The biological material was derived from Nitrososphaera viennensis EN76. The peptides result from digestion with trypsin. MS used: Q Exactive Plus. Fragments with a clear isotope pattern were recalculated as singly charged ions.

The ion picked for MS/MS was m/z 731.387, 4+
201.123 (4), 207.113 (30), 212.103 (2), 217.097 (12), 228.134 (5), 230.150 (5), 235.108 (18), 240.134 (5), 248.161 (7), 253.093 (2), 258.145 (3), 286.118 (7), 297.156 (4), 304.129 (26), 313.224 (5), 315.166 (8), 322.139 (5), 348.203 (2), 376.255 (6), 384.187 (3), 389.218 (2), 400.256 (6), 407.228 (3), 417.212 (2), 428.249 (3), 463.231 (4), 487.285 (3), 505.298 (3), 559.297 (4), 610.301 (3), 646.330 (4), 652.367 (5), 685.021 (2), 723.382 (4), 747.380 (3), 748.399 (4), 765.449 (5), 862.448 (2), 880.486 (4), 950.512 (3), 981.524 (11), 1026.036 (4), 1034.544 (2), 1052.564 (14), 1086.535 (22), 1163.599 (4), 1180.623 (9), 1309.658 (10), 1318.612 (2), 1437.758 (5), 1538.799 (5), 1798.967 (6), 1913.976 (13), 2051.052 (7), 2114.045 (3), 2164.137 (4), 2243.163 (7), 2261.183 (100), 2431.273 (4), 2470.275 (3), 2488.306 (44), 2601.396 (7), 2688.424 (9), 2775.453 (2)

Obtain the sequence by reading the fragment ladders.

The precursor ion at m/z 731.387 carries charge 4+, so its neutral mass is 2921.519 Da.

y ladder as read from the C-terminus, with water plus a proton (19.018) as the base:
y2 248.161: +229.143 = a gap that could be K + T
y3 376.255: +128.094 = K
y4 505.298: +129.043 = E
y5 652.367: +147.069 = F
y6 765.449: +113.082 = L/I
y7 880.486: +115.037 = D
y8 981.524: +101.038 = T
y9 1052.564: +71.040 = A
y10 1180.623: +128.059 = Q
y11 1309.658: +129.035 = E
y12 1437.758: +128.100 = K
y13 1538.799: +101.041 = T
y15 1798.967: +260.168 = a gap that could be F + L/I
y16 1913.976: +115.009 = D
y17 2051.052: +137.076 = H
y18 2164.137: +113.085 = L/I
y19 2261.183: +97.046 = P
y21 2431.273: +170.090 = a gap that could be A + V, or G + L/I
y22 2488.306: +57.033 = G
y23 2601.396: +113.090 = L/I
y24 2688.424: +87.028 = S
y25 2775.453: +87.029 = S
Remainder from the last y ion to MH+: 147.07 = F

From the N-terminus, the b series, with one proton (1.007) as its origin:
b2 235.108: +234.101 = a gap that could be A + Y, or F + S, or H + P
b3 322.139: +87.031 = S

The steps fix FSSLG<170.090>PLHD<260.168>TKEQATDLFEK<229.143>, where a mass stands for residues that they leave open. L is written for L/I.

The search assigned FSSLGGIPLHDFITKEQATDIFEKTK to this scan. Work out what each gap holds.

Gap 170.090 -> GI (170.106)
Gap 260.168 -> FI (260.152)
Gap 229.143 -> TK (229.143)
The whole peptide comes to 2921.517 Da, against 2921.519 measured.

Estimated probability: 99%
Matched peaks:
ion	m/z
y2	248.16
y3	376.26
y4	505.30
y5	652.37
y6	765.45
y7	880.49
y8	981.52
y9	1052.56
y10	1180.62
y11	1309.66
y12	1437.76
y13	1538.80
y15	1798.97
y16	1913.98
y17	2051.05
y17^2+	1026.04
y18	2164.14
y19	2261.18
y21	2431.27
y22	2488.31
y23	2601.40
y24	2688.42
y25	2775.45
b2	235.11
b3	322.14
y2-18	230.15
y4-18	487.29
y9-18	1034.54
y10-17	1163.60
y11-18^2+	646.33
y19-18	2243.16
b2-18	217.10
b3-18	304.13
b4-18	417.21
a2	207.11
int SL	201.12
int LGG	228.13
int KE-18	240.13
int HD	253.09
int KE	258.15
int SLGG	315.17
int PLH	348.20
int PLHD	463.23
int PLHDF	610.30
int PLHDFI	723.38